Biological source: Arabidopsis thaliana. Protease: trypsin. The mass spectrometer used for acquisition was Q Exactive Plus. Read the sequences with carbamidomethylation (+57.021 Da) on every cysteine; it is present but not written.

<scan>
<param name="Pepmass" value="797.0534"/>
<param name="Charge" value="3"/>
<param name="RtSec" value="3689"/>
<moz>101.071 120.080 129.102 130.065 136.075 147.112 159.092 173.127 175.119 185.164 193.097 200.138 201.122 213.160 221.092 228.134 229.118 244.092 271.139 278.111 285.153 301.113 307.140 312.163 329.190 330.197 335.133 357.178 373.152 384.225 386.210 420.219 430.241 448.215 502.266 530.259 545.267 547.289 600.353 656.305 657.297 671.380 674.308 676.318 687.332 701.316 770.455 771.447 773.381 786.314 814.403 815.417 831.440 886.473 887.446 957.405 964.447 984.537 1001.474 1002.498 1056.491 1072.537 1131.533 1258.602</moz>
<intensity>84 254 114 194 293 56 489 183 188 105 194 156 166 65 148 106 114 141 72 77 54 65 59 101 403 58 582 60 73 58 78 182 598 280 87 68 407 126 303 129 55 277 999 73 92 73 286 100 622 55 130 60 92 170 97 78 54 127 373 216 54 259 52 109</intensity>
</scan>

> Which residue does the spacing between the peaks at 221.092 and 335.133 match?
The step is 114.041; asparagine (N) has residue mass 114.043 and matches it.

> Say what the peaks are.
101.071: imm. Q, 136.075: imm. Y, 159.092: imm. W, 175.119: y1, 185.164: int IV-CO, 193.097: a2, 200.138: int NI-CO, 201.122: int DL-CO, 213.160: int IV, 221.092: b2, 228.134: int NI, 229.118: int DL, 244.092: int DQ, 271.139: int VGN, 278.111: int YN, 285.153: int GNI, 301.113: int GDQ, 307.140: a3, 312.163: y3-NH3, 329.190: y3, 335.133: b3, 373.152: int WAD, 384.225: int NIVG, 430.241: y4, 448.215: b4, 530.259: b5-NH3, 545.267: y5, 547.289: b5, 656.305: y6-H2O, 674.308: y6, 701.316: b7-NH3, 773.381: y7, 814.403: b8-NH3, 831.440: b8, 886.473: y8, 1001.474: y9, 1072.537: y10, 1131.533: b11, 1258.602: y11

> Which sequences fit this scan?
GYNIVGNIGDQWADLVEDTPGR
Conf.: very strong, 99%
Runners-up: none found